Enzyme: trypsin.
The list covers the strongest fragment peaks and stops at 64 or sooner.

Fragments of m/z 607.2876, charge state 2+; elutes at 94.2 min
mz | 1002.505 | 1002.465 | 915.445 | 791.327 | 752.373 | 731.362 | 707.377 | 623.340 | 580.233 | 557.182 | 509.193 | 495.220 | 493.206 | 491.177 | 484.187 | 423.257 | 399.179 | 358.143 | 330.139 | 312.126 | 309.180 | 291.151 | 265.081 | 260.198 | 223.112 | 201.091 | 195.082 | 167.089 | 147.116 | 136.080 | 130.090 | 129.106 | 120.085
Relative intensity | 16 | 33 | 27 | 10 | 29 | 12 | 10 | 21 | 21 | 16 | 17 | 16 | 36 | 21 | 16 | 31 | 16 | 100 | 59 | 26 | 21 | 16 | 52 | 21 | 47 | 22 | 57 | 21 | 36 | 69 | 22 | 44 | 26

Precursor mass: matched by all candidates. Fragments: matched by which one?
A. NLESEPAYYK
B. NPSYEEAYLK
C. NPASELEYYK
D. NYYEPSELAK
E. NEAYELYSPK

Answer: B

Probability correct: 99%
Marked peaks: 147.116 (y1), 260.198 (y2), 423.257 (y3), 623.340 (y5), 752.373 (y6), 791.327 (b7), 915.445 (y7), 1002.465 (y8)